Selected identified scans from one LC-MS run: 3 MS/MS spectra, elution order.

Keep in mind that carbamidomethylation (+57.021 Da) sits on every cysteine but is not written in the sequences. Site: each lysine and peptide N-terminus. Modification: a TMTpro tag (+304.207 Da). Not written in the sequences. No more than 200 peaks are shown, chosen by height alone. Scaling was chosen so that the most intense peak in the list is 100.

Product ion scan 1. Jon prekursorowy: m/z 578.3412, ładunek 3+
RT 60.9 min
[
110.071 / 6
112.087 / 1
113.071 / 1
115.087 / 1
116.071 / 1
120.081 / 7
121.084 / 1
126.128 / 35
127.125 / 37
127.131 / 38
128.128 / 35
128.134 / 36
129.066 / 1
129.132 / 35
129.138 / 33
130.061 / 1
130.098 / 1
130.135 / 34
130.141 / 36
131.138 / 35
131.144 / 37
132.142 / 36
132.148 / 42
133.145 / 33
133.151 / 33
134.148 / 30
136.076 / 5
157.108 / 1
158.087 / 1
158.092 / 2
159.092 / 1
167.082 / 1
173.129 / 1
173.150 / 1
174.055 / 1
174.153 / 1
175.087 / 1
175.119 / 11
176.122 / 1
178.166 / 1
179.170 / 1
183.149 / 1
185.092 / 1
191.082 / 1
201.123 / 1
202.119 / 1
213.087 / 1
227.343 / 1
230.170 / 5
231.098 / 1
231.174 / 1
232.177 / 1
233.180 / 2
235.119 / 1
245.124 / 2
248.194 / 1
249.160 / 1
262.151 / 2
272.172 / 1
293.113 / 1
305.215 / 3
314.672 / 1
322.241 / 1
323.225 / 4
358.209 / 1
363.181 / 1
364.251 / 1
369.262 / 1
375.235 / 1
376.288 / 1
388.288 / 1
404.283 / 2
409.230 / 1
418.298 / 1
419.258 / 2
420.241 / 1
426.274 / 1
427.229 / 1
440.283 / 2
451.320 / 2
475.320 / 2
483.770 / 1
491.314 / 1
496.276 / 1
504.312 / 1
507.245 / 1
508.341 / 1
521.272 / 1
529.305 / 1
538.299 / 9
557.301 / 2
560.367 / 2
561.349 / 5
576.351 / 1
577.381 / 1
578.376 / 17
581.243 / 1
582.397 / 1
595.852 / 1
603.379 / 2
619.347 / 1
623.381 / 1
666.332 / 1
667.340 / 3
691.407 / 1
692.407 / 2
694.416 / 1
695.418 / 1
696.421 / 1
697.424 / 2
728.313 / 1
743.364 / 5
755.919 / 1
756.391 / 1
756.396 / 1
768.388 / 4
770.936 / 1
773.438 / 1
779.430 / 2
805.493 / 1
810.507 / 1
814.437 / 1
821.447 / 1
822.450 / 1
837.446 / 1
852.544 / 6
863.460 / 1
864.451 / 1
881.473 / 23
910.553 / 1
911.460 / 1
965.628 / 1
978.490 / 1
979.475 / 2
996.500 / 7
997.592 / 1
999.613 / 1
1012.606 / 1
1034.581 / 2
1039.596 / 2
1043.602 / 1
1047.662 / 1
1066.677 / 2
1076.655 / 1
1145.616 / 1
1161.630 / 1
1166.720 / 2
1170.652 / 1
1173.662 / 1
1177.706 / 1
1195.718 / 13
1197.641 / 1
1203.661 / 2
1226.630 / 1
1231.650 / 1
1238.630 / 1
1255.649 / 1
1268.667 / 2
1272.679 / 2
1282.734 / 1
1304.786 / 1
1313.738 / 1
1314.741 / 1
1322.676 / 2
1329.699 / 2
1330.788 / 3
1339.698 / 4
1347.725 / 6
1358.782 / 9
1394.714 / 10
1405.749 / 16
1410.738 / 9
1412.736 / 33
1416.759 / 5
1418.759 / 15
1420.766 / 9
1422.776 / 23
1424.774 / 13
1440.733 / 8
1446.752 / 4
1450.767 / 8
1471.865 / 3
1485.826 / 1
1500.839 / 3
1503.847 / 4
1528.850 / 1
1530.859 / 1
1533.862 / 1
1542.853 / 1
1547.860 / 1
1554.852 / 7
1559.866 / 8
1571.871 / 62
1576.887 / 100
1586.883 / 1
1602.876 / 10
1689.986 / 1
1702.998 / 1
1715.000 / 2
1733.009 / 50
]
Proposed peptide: KDLTEYLSR 0.99
Modifications: only the fixed ones; Precursor mass error: +0.1 ppm; Cleavages seen: 8 of 8
Annotated peaks: 175.119 [y1] | 262.151 [y2] | 375.235 [y3] | 538.299 [y4] | 667.340 [y5] | 768.388 [y6] | 881.473 [y7] | 996.500 [y8] | 369.262 [b1^2] | 852.544 [b2] | 965.628 [b3] | 1066.677 [b4] | 1195.718 [b5] | 1358.782 [b6] | 1471.865 [b7] | 157.108 [y1-H2O] | 158.092 [y1-NH3] | 245.124 [y2-NH3] | 358.209 [y3-NH3] | 521.272 [y4-NH3] | 863.460 [y7-H2O] | 864.451 [y7-NH3] | 978.490 [y8-H2O] | 979.475 [y8-NH3] | 1177.706 [b5-H2O] | 1330.788 [a6] | 1733.009 [parent] | 112.087 [immonium R-NH3] | 136.076 [immonium Y] | 305.215 [whole tag] | 126.128 [reporter ion] | 127.125 [reporter ion] | 127.131 [reporter ion] | 128.128 [reporter ion] | 128.134 [reporter ion] | 129.132 [reporter ion] | 129.138 [reporter ion] | 130.135 [reporter ion] | 130.141 [reporter ion] | 131.138 [reporter ion] | 131.144 [reporter ion] | 132.142 [reporter ion] | 132.148 [reporter ion] | 133.145 [reporter ion] | 133.151 [reporter ion] | 134.148 [reporter ion] | 176.122 [y1 iso1]

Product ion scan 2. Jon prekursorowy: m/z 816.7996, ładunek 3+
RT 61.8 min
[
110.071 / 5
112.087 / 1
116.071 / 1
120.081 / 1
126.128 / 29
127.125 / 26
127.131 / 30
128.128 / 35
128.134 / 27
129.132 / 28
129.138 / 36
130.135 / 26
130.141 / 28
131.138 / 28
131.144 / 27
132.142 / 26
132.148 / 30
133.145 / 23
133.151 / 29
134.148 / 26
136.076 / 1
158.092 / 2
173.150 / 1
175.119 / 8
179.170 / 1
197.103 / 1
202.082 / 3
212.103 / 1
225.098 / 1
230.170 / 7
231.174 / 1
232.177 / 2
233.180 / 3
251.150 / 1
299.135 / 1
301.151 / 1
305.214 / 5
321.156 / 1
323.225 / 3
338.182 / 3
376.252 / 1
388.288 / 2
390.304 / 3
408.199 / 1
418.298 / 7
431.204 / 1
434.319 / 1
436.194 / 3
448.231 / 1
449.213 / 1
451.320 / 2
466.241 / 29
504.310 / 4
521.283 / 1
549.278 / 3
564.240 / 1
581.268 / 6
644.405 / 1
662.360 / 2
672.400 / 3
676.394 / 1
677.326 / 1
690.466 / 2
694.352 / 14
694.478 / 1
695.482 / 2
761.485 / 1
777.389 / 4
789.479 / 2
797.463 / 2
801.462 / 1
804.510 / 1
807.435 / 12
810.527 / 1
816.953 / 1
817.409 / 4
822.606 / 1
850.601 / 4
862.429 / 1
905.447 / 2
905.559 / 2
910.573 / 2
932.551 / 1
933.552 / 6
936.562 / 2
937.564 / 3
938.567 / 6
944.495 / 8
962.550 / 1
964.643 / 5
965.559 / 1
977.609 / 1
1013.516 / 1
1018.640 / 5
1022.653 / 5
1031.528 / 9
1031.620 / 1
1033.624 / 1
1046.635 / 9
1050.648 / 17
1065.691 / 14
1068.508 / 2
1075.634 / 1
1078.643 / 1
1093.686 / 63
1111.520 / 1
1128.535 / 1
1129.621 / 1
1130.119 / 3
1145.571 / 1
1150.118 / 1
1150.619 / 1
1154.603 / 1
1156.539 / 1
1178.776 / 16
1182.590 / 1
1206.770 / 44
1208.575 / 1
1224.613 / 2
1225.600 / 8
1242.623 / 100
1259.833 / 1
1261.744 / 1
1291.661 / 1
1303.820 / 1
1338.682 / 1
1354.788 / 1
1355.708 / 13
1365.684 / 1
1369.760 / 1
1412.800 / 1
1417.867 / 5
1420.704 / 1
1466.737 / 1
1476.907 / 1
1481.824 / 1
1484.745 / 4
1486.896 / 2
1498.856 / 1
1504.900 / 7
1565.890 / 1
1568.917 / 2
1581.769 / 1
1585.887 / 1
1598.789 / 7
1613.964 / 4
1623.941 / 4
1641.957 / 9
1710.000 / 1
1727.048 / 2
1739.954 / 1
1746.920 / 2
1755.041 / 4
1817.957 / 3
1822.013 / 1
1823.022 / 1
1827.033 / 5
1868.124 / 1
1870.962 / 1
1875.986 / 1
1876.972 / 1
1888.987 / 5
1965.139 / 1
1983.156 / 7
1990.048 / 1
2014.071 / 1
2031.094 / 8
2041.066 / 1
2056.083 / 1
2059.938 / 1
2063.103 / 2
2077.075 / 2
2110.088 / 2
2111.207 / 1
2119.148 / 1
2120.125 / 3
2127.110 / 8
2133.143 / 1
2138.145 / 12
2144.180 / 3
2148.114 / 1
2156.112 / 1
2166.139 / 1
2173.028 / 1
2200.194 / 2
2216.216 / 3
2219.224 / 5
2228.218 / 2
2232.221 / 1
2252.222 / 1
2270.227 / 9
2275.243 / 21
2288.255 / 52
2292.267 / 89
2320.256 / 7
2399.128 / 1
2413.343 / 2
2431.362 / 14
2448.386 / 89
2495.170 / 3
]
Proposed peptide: LKNEIPNSHILDQYR 0.99
Modifications: only the fixed ones; Precursor mass error: -0.5 ppm; Cleavages seen: 14 of 14
Annotated peaks: 175.119 [y1] | 338.182 [y2] | 466.241 [y3] | 581.268 [y4] | 694.352 [y5] | 807.435 [y6] | 944.495 [y7] | 1031.528 [y8] | 1145.571 [y9] | 1242.623 [y10] | 1355.708 [y11] | 1484.745 [y12] | 1598.789 [y13] | 2031.094 [y14] | 418.298 [b1] | 850.601 [b2] | 964.643 [b3] | 1093.686 [b4] | 1206.770 [b5] | 1303.820 [b6] | 1417.867 [b7] | 1504.900 [b8] | 1641.957 [b9] | 1755.041 [b10] | 1868.124 [b11] | 1983.156 [b12] | 2111.207 [b13] | 158.092 [y1-NH3] | 321.156 [y2-NH3] | 448.231 [y3-H2O] | 449.213 [y3-NH3] | 564.240 [y4-NH3] | 677.326 [y5-NH3] | 1013.516 [y8-H2O] | 1128.535 [y9-NH3] | 1224.613 [y10-H2O] | 1225.600 [y10-NH3] | 1338.682 [y11-NH3] | 1466.737 [y12-H2O] | 1581.769 [y13-NH3] | 2014.071 [y14-NH3] | 1486.896 [b8-H2O] | 1623.941 [b9-H2O] | 1965.139 [b12-H2O] | 390.304 [a1] | 822.606 [a2] | 1065.691 [a4] | 1178.776 [a5] | 1476.907 [a8] | 1613.964 [a9] | 1727.048 [a10] | 2448.386 [parent] | 197.103 [int. SH-CO] | 202.082 [int. NS] | 212.103 [int. PN] | 225.098 [int. SH] | 251.150 [int. HI] | 299.135 [int. PNS] | 436.194 [int. PNSH] | 549.278 [int. PNSHI] | 662.360 [int. PNSHIL] | 676.394 [int. KNE] | 789.479 [int. KNEI] | 110.071 [immonium H] | 112.087 [immonium R-NH3] | 136.076 [immonium Y] | 305.214 [whole tag] | 126.128 [reporter ion] | 127.125 [reporter ion] | 127.131 [reporter ion] | 128.128 [reporter ion] | 128.134 [reporter ion] | 129.132 [reporter ion] | 129.138 [reporter ion] | 130.135 [reporter ion] | 130.141 [reporter ion] | 131.138 [reporter ion] | 131.144 [reporter ion] | 132.142 [reporter ion] | 132.148 [reporter ion] | 133.145 [reporter ion] | 133.151 [reporter ion] | 134.148 [reporter ion]

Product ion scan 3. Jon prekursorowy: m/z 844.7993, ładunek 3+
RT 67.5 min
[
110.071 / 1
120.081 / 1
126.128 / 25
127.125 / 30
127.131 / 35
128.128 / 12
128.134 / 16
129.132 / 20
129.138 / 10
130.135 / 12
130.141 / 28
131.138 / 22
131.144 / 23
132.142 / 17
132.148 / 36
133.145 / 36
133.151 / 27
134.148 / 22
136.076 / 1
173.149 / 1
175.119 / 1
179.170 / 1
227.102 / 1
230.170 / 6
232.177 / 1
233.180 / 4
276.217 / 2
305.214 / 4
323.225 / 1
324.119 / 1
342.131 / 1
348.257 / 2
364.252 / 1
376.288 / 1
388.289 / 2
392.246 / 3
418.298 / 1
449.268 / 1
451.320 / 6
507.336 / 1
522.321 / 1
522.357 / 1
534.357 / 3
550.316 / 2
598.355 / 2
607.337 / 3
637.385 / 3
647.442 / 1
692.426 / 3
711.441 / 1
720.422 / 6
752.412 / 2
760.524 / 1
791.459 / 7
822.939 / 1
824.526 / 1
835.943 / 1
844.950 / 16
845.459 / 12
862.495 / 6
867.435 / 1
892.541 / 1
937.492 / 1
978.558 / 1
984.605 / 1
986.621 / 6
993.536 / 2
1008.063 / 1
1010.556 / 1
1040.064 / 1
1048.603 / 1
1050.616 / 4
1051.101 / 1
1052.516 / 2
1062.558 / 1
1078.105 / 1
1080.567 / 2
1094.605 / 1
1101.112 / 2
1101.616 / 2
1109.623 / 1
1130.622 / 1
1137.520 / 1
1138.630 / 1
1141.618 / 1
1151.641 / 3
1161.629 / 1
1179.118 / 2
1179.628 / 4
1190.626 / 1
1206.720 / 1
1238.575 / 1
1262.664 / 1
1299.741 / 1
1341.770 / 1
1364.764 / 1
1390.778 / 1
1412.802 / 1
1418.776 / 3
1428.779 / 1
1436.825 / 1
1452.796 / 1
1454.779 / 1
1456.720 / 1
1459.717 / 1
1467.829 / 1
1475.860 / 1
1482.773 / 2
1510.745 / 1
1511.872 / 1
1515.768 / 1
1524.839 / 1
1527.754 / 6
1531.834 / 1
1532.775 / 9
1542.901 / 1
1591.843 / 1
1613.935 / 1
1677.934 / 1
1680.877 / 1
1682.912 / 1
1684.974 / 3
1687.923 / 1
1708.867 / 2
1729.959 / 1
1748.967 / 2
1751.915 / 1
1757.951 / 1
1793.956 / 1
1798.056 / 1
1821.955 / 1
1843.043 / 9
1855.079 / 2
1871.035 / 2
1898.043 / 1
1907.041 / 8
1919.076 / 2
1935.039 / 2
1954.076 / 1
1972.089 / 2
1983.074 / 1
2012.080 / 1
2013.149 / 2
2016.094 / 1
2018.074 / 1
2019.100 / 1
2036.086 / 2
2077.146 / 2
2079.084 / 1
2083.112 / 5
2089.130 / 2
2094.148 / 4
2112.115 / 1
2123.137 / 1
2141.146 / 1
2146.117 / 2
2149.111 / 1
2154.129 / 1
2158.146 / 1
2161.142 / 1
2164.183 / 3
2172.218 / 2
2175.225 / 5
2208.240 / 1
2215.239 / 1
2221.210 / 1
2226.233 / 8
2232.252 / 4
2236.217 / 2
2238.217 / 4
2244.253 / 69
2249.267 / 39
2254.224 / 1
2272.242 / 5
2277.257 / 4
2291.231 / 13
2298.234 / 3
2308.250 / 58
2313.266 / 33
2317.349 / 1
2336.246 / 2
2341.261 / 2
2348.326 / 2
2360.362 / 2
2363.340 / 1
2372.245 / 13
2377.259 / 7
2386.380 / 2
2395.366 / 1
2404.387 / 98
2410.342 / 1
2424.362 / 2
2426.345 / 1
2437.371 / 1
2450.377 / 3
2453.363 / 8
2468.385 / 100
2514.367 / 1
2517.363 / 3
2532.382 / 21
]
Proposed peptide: SGTGIAAMSVM(+15.99)RPELIM(+15.99)K 0.90
Modifications: oxidation on M11 and oxidation on M17; Precursor mass error: -0.4 ppm; Cleavages seen: 16 of 17
Annotated peaks: 451.320 [y1] | 598.355 [y2] | 711.441 [y3] | 824.526 [y4] | 1050.616 [y6] | 1206.720 [y7] | 1983.074 [y15] | 2141.146 [y17] | 392.246 [b1] | 449.268 [b2] | 550.316 [b3] | 607.337 [b4] | 720.422 [b5] | 791.459 [b6] | 862.495 [b7] | 993.536 [b8] | 1080.567 [b9] | 1179.628 [b10] | 1482.773 [b12] | 1708.867 [b14] | 1821.955 [b15] | 1935.039 [b16] | 534.357 [y2-CH4SO] | 647.442 [y3-CH4SO] | 760.524 [y4-CH4SO] | 986.621 [y6-CH4SO] | 1475.860 [y10-CH4SO] | 1677.934 [y12-CH4SO] | 1748.967 [y13-CH4SO] | 1919.076 [y15-CH4SO] | 2077.146 [y17-CH4SO] | 2123.137 [y17-H2O] | 1062.558 [b9-H2O] | 1161.629 [b10-H2O] | 1418.776 [b12-CH4SO] | 1757.951 [b15-CH4SO] | 1871.035 [b16-CH4SO] | 2018.074 [b17-CH4SO] | 364.252 [a1] | 522.321 [a3] | 692.426 [a5] | 1151.641 [a10] | 1454.779 [a12] | 1680.877 [a14] | 1793.956 [a15] | 1907.041 [a16] | 2532.382 [parent] | 305.214 [whole tag] | 126.128 [reporter ion] | 127.125 [reporter ion] | 127.131 [reporter ion] | 128.128 [reporter ion] | 128.134 [reporter ion] | 129.132 [reporter ion] | 129.138 [reporter ion] | 130.135 [reporter ion] | 130.141 [reporter ion] | 131.138 [reporter ion] | 131.144 [reporter ion] | 132.142 [reporter ion] | 132.148 [reporter ion] | 133.145 [reporter ion] | 133.151 [reporter ion] | 134.148 [reporter ion]

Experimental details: The sample is from Rattus norvegicus. Recorded for this sample: material: hippocampus; time: young adult (8 weeks old at start); tmt mix: ethanol gavage and water gavage rats; fraction: 10. Digestion was done with trypsin. Acquired on Q Exactive HF.